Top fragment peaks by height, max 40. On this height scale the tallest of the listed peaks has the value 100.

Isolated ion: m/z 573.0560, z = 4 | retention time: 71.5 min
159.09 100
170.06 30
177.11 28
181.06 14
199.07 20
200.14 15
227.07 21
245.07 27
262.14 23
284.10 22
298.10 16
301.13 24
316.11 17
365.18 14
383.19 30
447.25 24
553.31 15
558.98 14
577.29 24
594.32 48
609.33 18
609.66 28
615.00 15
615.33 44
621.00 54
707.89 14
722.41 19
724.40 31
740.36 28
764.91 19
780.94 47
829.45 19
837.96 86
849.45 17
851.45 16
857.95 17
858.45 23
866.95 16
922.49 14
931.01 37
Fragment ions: y(2)+ = 262.14, y(4)+ = 447.25, y(5)+ = 594.32, y(6)+ = 722.41, y(7)+ = 851.45, y(12)++ = 724.40, y(13)++ = 780.94, y(14)++ = 837.96, y(14)+++ = 558.98, y(15)++ = 931.01, y(15)+++ = 621.00, b(2)+ = 245.07, b(3)+ = 316.11, b(15)+++ = 615.00, y(5)-NH3+ = 577.29, y(14)-NH3++ = 829.45, y(15)-NH3++ = 922.49, b(2)-H2O+ = 227.07, b(3)-H2O+ = 298.10, internal-WN = 301.13, immonium W = 159.09
Top hit: EDAIWNLLRQAQEKFGKDK, 0.99
Modified residues: none
Taxon: Homo sapiens
Precursor neutral mass: 2288.195 Da
Residues whose order the peaks leave open: E1-D2, L8-Q12, G16-K17, D18-K19

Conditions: The origin of the sample is Homo sapiens. The sample was digested using trypsin. Method used for fragmentation: HCD.